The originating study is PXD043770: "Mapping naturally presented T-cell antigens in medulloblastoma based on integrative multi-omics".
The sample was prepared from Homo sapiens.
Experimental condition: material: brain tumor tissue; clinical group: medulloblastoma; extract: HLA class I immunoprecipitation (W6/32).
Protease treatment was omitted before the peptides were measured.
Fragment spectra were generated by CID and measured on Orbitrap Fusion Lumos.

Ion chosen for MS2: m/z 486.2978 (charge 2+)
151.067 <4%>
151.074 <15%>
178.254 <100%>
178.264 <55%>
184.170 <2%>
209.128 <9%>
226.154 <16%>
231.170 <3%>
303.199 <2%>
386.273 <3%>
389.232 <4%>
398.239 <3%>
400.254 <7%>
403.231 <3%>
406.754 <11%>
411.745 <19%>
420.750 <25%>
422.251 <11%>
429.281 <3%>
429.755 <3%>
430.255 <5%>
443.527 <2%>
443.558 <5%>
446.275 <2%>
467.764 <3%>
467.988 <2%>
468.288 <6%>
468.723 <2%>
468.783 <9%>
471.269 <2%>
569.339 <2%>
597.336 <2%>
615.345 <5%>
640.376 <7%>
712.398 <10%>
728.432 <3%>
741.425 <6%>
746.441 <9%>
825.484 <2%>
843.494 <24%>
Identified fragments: 231.170: y2 +VL, 746.441: y7, 843.494: y8 +P, 422.251: y8++, 226.154: b2 +KP, 569.339: b5 +SQK, 640.376: b6 +A, 741.425: b7 +T, 420.750: b8++ +V, 728.432: y7-H2O, 825.484: y8-H2O, 209.128: b2-NH3, 411.745: b8-H2O++, 400.254: int KATV
Ranked matches:
1) KPSQKATVL [99%]
Mods: none
Monoisotopic mass: 970.5811 Da
Matched intensity: 35%
From protein: FERM domain-containing protein 4B (FRMD4B, Q9Y2L6)
Location: 562-570
Protein's organism: Homo sapiens
Residues whose order the peaks leave open: S3-K5